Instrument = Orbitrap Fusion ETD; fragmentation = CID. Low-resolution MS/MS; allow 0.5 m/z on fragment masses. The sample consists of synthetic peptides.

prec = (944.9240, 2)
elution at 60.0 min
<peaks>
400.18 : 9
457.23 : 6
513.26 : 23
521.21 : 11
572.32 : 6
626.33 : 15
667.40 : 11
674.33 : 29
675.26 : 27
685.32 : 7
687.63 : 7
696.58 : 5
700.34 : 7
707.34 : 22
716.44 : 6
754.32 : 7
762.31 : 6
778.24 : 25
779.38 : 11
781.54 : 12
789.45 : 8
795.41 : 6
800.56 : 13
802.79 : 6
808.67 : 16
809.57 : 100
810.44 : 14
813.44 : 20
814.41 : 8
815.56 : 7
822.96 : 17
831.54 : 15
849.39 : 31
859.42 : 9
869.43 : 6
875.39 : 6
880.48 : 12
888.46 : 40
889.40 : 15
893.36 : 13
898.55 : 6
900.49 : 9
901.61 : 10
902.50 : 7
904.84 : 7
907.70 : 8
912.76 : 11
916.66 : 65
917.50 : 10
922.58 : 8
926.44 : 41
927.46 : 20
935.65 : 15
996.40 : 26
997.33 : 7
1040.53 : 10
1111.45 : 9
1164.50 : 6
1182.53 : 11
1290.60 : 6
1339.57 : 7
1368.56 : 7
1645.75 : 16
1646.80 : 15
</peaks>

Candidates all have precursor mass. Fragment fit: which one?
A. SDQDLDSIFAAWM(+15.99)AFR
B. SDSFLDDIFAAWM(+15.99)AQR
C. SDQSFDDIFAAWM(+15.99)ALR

Choice B (SDSFLDDIFAAWM(+15.99)AQR). Series b and y, matched ions: 3 for A, 13 for B and 3 for C.

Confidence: 0.90
Labelled peaks: {"y4": 521.21, "y5": 707.34, "b7-H2O": 762.31, "y6": 778.24, "y6 13C": 779.38, "y13^2": 800.56, "y7": 849.39, "b8-H2O": 875.39, "b8": 893.36, "y15^2": 901.61, "y8": 996.40, "y8 13C": 997.33, "b9": 1040.53, "b10": 1111.45, "b11-H2O": 1164.50, "b11": 1182.53, "y11": 1339.57, "b12": 1368.56}